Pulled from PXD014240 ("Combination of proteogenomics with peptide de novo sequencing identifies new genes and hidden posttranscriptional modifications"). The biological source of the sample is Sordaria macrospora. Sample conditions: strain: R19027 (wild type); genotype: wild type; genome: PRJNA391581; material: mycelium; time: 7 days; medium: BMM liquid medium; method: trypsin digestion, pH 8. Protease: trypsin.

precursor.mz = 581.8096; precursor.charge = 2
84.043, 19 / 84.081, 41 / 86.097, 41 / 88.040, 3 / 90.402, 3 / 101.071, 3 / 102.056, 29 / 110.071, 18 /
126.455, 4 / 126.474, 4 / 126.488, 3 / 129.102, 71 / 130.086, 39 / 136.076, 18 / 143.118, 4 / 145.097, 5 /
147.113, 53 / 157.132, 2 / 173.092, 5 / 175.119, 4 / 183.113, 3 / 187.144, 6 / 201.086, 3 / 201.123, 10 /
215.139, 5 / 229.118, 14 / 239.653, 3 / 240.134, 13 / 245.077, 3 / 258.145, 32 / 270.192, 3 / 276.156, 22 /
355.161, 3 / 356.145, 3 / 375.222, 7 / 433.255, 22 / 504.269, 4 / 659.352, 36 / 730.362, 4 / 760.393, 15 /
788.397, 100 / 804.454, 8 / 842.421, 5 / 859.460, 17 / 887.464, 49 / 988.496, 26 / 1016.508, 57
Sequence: RLYPEEVEK [almost certain]
Theoretical neutral mass: 1161.6030 Da
Mass error: +1.4 ppm
Bond coverage: 6 of 8
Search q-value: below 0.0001
Taxon: Sordaria macrospora
Residues whose order the peaks leave open: R1-L2, P4-E5
Peak labels: imm E-H2O 84.043, imm K-NH3 84.081, imm L/I 86.097, imm E 102.056, y1-H2O 129.102, y1-NH3 130.086, imm Y 136.076, y1 147.113, int(EV-CO) 201.123, int(EV) 229.118, y2-H2O 258.145, b2 270.192, y2 276.156, int(PEE) 356.145, y3 375.222, b3 433.255, y4 504.269, b5 659.352, y6 730.362, b6 788.397, b7 887.464, y8-H2O 988.496, b8 1016.508